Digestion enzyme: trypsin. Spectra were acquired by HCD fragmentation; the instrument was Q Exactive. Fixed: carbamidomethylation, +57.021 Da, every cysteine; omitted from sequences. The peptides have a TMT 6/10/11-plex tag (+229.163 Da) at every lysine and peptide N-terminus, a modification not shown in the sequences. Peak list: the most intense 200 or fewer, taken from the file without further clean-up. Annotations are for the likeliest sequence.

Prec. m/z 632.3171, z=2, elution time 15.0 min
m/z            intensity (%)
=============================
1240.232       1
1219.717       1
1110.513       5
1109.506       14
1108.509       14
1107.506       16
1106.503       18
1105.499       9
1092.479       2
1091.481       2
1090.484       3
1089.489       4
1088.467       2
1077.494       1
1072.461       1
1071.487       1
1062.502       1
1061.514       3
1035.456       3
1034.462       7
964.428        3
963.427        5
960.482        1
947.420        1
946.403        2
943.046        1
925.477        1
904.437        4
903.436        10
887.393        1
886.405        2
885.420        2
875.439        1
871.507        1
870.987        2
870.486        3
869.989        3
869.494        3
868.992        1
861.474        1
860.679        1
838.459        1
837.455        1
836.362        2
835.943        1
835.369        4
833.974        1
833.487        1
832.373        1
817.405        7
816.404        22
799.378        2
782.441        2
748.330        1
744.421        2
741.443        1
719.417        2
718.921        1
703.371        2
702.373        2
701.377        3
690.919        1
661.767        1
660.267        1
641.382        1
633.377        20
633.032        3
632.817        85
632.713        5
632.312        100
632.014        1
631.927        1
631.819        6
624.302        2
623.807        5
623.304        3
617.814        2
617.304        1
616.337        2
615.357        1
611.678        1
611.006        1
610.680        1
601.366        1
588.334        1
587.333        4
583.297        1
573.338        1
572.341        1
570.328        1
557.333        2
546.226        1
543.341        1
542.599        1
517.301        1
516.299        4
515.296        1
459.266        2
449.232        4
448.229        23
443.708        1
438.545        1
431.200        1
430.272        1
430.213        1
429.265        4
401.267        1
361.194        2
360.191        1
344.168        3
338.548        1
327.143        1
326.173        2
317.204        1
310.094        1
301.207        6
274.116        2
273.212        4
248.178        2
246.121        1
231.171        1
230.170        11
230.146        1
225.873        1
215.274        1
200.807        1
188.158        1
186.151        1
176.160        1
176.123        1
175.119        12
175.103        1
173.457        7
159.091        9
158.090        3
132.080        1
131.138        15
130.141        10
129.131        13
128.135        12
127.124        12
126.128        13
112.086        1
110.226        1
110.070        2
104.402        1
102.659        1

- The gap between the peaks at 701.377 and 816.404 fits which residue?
  The gap equals 115.027 and corresponds to aspartate (D), which has a residue mass of 115.027.

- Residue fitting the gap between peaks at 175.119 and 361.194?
  The gap is 186.075, which matches tryptophan (W), residue mass 186.079.

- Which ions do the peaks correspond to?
  y1 175.119 | y2 361.194 | y3 448.229 | y6 748.330 | y7 835.369 | y8 963.427 | b1 301.207 | b2 429.265 | b3 516.299 | b4 587.333 | b5 701.377 | b6 816.404 | b7 903.436 | y1-NH3 158.090 | y2-NH3 344.168 | y3-NH3 431.200 | y4-NH3 546.226 | y5-NH3 660.267 | y8-NH3 946.403 | b6-NH3 799.378 | b7-H2O 885.420 | b7-NH3 886.405 | a1 273.212 | a2 401.267 | a7 875.439 | prec-NH3²⁺ 623.807 | prec²⁺ 632.312 | SW-CO internal 246.121 | SW internal 274.116 | immonium R-NH3 112.086 | immonium W 159.091 | whole tag 230.170 | tag reporter 126.128 | tag reporter 127.124 | tag reporter 128.135 | tag reporter 129.131 | tag reporter 130.141 | tag reporter 131.138 | y1 13C 176.123 | whole tag 13C 231.171 | b2 13C 430.272 | y3 13C 449.232 | b3 13C 517.301 | b4 13C 588.334 | prec²⁺ 13C 632.817 | b6 13C 817.405 | b7 13C 904.437 | y8 13C 964.428

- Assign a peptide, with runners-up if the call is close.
  1. AQSANDSWR (confidence 0.99)

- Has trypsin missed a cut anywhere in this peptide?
  Missed sites: 0.

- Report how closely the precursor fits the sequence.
  From the calculated m/z, 632.3176, an error of -0.8 ppm follows.

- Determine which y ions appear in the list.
  y1, y2, y3, y6, y7 and y8.